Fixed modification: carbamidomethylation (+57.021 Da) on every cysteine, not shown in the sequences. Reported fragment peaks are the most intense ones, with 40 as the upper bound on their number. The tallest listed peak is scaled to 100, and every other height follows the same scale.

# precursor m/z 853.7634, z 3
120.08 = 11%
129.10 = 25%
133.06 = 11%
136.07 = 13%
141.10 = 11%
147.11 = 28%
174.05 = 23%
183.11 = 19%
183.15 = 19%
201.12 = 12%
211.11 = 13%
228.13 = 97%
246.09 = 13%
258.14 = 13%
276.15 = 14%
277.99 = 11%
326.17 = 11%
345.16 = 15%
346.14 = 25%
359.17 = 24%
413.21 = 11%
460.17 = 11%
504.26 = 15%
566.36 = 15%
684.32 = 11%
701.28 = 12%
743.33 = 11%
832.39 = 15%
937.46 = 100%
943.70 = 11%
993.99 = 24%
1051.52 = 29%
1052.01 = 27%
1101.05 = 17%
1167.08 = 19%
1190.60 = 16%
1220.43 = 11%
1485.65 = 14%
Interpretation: INMVDLPLGATEDRVCGTIDIEK (confidence 90%)
Mods: only the fixed ones | Chemical formula: C108H183N29O38S2 | Matched intensity: 64% | Backbone bonds with an ion: 10 of 22 | Order not shown by the fragments: I1-N2, P7-L8, G9-D13, R14-I19, D20-I21
Explained peaks: y1-H2O = 129.10, y1 = 147.11, b2-NH3 = 211.11, b2 = 228.13, int NM = 246.09, y2-H2O = 258.14, y2 = 276.15, int DLP = 326.17, int NMV = 345.16, int MVD = 346.14, b3 = 359.17, y4 = 504.26, y15++ = 832.39, y17++ = 937.46, y18++ = 993.99, y19++ = 1051.52, y20++ = 1101.05, y10 = 1190.60

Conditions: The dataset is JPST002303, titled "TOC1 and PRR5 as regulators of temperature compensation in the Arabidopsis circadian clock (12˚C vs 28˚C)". The specimen is from Arabidopsis thaliana. The proteins were cleaved with trypsin. The spectra come from Orbitrap Exploris 480, and fragmentation was by HCD.